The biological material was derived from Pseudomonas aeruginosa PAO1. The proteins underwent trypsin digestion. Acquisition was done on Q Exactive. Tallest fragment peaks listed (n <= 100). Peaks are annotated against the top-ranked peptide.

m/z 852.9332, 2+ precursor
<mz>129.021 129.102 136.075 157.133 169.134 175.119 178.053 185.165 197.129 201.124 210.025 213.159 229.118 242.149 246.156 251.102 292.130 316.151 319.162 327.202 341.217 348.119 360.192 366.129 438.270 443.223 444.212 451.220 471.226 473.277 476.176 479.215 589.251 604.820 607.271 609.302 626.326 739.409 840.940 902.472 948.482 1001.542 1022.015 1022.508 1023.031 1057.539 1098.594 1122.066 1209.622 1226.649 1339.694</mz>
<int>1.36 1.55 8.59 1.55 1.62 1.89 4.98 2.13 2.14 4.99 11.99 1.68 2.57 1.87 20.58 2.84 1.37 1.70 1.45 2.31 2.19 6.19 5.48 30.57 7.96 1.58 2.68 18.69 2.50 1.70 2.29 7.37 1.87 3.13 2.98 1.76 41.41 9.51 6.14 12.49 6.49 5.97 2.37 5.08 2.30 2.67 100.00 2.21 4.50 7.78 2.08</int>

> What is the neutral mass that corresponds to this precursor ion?
Using (m/z − 1.00728) × 2, the mass is 1703.852 Da.

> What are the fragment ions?
y1 at 175.119, y2 at 246.156, y6 at 626.326, y7 at 739.409, y8 at 902.472, y9 at 1001.542, y10 at 1098.594, y11 at 1226.649, b2 at 251.102, b3 at 366.129, b4 at 479.215, b5 at 607.271, y6-NH3 at 609.302, y8-NH3++ at 443.223, y11-NH3 at 1209.622, y11-H2O++ at 604.820, b3-H2O at 348.119, a4 at 451.220, internal PV-CO at 169.134, internal PV at 197.129, internal DI-CO at 201.124, internal DI at 229.118, internal IQ at 242.149, internal SDI at 316.151, internal PVY at 360.192, internal IQPV at 438.270, internal SDIQ at 444.212, internal PVYL at 473.277, imm. Y at 136.075

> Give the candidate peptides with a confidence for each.
YSDIQPVYLPPADAR
Confidence: secure, 99%

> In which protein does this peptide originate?
Putative aliphatic sulfonates-binding protein (PA3445, Q9HYG1), residues 159 to 173.